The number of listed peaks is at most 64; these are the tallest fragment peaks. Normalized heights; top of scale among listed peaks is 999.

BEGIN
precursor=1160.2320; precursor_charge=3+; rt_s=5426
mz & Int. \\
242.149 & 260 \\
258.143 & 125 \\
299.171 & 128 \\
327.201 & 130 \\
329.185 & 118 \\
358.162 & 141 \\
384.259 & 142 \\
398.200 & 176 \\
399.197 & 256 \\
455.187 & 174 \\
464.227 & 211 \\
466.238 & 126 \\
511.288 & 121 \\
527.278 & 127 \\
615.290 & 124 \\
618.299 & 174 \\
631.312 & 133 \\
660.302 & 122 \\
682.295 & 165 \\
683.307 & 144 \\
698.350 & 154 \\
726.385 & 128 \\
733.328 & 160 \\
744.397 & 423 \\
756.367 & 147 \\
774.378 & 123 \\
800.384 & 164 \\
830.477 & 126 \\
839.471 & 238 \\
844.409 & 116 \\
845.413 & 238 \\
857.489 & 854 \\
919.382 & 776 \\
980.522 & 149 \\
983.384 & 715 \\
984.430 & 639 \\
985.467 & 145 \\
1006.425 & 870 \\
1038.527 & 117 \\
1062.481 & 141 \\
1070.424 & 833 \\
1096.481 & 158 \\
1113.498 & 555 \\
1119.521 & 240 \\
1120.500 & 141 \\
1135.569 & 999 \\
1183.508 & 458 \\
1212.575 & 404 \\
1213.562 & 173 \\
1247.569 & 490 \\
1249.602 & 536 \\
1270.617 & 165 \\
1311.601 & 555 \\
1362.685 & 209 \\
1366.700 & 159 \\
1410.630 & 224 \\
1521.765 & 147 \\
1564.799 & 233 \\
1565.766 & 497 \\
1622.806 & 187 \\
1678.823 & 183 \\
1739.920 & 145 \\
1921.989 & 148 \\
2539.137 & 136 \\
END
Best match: IQGIGAGFIPGNADTSLLDEVVQISGEDSMAM(+15.99)AR
Certainty: fairly high, 85%
Close rivals: none found
Modifications: oxidation on M32
Elemental formula: C147H240N40O53S2
Share of listed intensity explained: 43%
Backbone bonds with an ion: 10 of 33
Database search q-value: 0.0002
Neutral mass: 3477.674 Da
Annotated peaks: b2 = 242.149 | int. ISG = 258.143 | b3 = 299.171 | int. VVQ = 327.201 | int. LDE = 358.162 | int. PGNAD = 455.187 | y4 = 464.227 | y6-64 = 618.299 | y6 = 682.295 | b8-18 = 726.385 | y7-64 = 733.328 | b8 = 744.397 | b9-18 = 839.471 | b9 = 857.489 | y9 = 983.384 | y10-64 = 1006.425 | y10 = 1070.424 | y11 = 1183.508 | y12-64 = 1247.569 | y25^2 = 1311.601 | y13 = 1410.630

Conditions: The biological source of the sample is Phaeodactylum tricornutum. Recorded for this sample: material: cells. Protease for the digest: trypsin. These spectra were measured on Q Exactive Plus.